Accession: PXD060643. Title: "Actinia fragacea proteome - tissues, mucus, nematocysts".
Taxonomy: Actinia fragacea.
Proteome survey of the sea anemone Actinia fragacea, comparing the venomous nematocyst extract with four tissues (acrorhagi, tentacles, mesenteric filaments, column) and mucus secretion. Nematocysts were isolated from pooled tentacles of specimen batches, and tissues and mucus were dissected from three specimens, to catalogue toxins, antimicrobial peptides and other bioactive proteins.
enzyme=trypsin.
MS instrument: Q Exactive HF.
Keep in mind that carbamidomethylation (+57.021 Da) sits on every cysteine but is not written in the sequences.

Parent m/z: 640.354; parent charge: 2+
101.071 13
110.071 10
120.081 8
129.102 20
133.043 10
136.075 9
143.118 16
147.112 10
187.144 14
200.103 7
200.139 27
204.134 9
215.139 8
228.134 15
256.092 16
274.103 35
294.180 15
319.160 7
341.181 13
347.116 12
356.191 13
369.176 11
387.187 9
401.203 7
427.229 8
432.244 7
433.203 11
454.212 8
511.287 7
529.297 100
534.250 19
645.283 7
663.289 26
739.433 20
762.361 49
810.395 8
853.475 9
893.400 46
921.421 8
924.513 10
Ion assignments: Q immonium = 101.071; y1-H2O = 129.102; y1 = 147.112; a2 = 200.139; b2 = 228.134; b3 = 356.191; b4 = 427.229; y4 = 432.244; y5-H2O = 511.287; y5 = 529.297; y7 = 739.433; y8 = 853.475; y9 = 924.513
Rank 1: NLQANPIPPTSK
Est. probability: 0.99
Modified residues: none
Monoisotopic mass: 1278.6932 Da
Cleavages seen: 7 of 11
Source protein: Ubiquinone biosynthesis monooxygenase COQ6, mitochondrial-like (LOC116287572, A0A6P8HBQ5)
Residues: 430-441
Neutral mass: 1278.693 Da
Residues the ladder does not order: N1-L2, P6-I7, P9-S11